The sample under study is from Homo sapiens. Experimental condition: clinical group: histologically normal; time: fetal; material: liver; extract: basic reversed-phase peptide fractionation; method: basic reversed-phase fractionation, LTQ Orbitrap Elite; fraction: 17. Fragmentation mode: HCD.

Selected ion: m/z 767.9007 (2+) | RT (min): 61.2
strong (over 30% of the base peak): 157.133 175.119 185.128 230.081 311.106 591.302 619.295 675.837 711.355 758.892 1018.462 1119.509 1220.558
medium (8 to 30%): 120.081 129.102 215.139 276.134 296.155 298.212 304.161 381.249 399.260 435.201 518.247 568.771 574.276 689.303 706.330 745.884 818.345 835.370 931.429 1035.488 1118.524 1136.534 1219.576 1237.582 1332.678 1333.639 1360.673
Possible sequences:
- LALTTSLEDMRER: almost certain
PTMs: none | Formula: C63H111N19O23S | Calculated monoisotopic mass: 1533.7821 Da | Backbone bonds with an ion: 10 of 12 | Protein: C-1-tetrahydrofolate synthase, cytoplasmic (MTHFD1, P11586) | Taxon: Homo sapiens | Residues whose order the peaks leave open: S6-L7, M10-R11
Ion assignments:
157.133,a2
175.119,y1
185.128,b2
215.139,internal LT
298.212,b3
304.161,y2
381.249,b4-H2O
399.260,b4
518.247,y8++
568.771,y9++
574.276,y4-NH3
591.302,y4
619.295,y10++
675.837,y11++
689.303,y5-NH3
706.330,y5
711.355,y12++
758.892,p-H2O++
818.345,y6-NH3
835.370,y6
931.429,y7-NH3
1018.462,y8-NH3
1035.488,y8
1118.524,y9-H2O
1119.509,y9-NH3
1136.534,y9
1219.576,y10-H2O
1220.558,y10-NH3
1237.582,y10
1332.678,a12
1333.639,y11-NH3
1360.673,b12